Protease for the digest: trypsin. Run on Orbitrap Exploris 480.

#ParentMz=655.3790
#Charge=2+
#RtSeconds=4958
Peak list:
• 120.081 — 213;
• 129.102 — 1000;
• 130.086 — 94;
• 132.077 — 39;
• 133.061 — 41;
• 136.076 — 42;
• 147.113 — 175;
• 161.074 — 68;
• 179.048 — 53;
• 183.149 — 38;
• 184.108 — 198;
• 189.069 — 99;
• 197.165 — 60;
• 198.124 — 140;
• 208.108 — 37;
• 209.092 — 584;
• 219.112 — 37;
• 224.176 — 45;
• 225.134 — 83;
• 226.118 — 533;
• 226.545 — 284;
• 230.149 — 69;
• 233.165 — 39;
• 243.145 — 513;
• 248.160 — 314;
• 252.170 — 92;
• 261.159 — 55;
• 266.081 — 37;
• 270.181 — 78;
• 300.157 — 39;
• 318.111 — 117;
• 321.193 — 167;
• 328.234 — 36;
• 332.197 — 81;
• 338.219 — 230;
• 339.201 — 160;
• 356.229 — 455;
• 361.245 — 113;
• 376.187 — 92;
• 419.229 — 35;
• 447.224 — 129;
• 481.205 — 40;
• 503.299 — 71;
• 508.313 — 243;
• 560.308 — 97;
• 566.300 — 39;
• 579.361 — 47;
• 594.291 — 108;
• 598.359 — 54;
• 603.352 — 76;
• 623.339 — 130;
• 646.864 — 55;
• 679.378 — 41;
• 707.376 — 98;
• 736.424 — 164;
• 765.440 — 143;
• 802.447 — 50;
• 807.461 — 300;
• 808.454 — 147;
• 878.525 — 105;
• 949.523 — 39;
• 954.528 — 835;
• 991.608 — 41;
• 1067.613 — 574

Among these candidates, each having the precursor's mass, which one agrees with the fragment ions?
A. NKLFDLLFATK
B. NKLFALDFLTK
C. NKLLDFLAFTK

B, i.e. NKLFALDFLTK.

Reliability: 99%
Annotation: 120.081: imm F, 129.102: y1-H2O, 130.086: y1-NH3, 147.113: y1, 219.112: internal FA, 225.134: b2-H2O, 226.118: b2-NH3, 230.149: y2-H2O, 233.165: internal LF-CO, 243.145: b2, 248.160: y2, 261.159: internal LF, 300.157: internal ALD, 328.234: a3, 332.197: internal LFA, 338.219: b3-H2O, 339.201: b3-NH3, 356.229: b3, 361.245: y3, 376.187: internal LDF, 447.224: internal FALD, 503.299: b4, 508.313: y4, 598.359: y10²⁺, 623.339: y5, 646.864: p-NH3²⁺, 736.424: y6, 802.447: b7, 807.461: y7, 954.528: y8, 1067.613: y9